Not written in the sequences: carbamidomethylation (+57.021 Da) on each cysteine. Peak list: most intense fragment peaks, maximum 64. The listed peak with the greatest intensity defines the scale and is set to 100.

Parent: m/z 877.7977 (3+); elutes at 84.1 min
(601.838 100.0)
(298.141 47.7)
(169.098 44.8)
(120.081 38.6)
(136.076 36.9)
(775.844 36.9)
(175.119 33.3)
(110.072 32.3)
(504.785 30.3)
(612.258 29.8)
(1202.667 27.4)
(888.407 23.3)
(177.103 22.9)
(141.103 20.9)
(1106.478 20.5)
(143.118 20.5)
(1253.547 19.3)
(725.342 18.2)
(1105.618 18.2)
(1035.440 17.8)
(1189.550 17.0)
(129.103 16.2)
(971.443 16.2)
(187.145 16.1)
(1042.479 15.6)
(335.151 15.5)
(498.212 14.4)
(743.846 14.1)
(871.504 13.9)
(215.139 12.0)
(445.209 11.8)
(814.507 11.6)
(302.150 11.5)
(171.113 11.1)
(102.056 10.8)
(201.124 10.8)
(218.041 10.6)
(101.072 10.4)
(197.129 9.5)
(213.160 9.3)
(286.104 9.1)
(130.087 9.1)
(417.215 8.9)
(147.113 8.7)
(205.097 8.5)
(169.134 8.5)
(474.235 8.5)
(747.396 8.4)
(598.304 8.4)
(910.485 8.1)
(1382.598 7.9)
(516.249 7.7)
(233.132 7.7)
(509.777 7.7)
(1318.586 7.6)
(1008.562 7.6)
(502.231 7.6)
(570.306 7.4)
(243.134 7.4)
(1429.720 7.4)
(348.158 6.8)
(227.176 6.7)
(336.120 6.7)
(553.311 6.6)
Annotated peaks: 101.072 imm(Q), 110.072 imm(H), 136.076 imm(Y), 175.119 y1, 197.129 b2-CH4SO, 233.132 a2, 336.120 int(DYG), 348.158 b3, 504.785 y10²⁺, 553.311 y11²⁺, 570.306 a5, 598.304 b5, 601.838 y12²⁺, 747.396 y15²⁺, 871.504 y9, 910.485 b8, 1008.562 y10, 1105.618 y11, 1202.667 y12, 1429.720 b13
Suggested sequence: M[Oxidation]LSHLLQALDYGAPPHGGIALGLDR (confidence 0.90)
Modifications: oxidation on M1 | Molecular formula: C117H187N33O34S | Precursor error: +2.8 ppm | Matched intensity: 36% | Bond coverage: 9 of 24 | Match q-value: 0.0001 | Organism: Homo sapiens | Neutral mass: 2630.371 Da
Probably mixed in: GFPAEFAM[Oxidation]YLNYCR, charge 2, m/z 877.89; its peaks: 205.097 b2, 302.150 b3, 335.151 y2, 498.212 y3, 502.231 b5, 612.258 y4, 725.342 y5, 888.407 y6, 1035.440 y7, 1106.478 y8, 1253.547 y9, 1382.598 y10

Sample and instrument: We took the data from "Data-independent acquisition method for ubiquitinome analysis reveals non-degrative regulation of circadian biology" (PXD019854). Source species: Homo sapiens. The sample: strain: U2OS; material: cells; treatment: MG132 (proteasome inhibitor); dose: 10 µM; time: 4 h; medium: DMEM with 10% fetal bovine serum; extract: diGly (K-ε-GG) antibody enrichment; fraction: pool P1. Protease used: trypsin. Which instrument and fragmentation? Q Exactive and HCD.